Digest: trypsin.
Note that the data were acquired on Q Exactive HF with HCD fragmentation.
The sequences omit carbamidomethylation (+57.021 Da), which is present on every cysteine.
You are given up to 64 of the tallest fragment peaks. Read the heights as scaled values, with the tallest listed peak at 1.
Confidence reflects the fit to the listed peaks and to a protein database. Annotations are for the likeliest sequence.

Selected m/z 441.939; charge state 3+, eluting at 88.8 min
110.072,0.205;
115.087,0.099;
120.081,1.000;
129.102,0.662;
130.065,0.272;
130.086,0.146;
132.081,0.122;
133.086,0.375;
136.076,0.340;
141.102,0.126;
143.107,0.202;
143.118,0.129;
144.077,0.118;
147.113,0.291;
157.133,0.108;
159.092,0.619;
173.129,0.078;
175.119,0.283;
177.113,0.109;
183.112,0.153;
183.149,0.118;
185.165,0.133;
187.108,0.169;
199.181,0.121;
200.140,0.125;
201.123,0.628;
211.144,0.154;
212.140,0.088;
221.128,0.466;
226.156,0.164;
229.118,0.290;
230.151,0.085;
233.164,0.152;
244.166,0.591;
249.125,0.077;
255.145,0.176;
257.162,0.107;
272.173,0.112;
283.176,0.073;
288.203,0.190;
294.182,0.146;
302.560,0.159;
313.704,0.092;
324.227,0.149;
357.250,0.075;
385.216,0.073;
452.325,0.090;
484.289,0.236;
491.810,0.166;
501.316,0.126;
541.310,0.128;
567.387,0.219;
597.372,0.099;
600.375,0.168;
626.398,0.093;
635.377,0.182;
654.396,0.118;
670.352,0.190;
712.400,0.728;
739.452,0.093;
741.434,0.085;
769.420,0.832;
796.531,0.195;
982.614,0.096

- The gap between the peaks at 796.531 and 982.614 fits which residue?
  Peak-to-peak difference 186.083; matches tryptophan (W), residue mass 186.079.

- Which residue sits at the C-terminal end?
  K = lysine.

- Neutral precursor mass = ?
  Result 1322.795 Da; calc: (m/z − 1.00728) × 3.

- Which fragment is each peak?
    147.113 y1
  244.166 y2
  357.250 y3
  567.387 y5
  796.531 y7
  982.614 y8
  491.810 y8²⁺
  229.118 b2
  484.289 b8²⁺
  129.102 y1-H2O
  130.086 y1-NH3
  226.156 y2-H2O
  452.325 y4-H2O
  201.123 a2
  324.227 internal-PIL
  159.092 immonium W

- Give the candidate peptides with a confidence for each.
  IDIWTKPILPK
Confidence: 99%
Also possible: nothing close

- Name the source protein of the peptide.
  Alpha-galactosidase (GEV33_008495, A0A8J6LC79), residues 1111 to 1121.

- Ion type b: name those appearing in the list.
  b2 and b8.

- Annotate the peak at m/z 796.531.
  At m/z 796.531 the ion is y7, which denotes the last 7 residues (TKPILPK), charge 1+.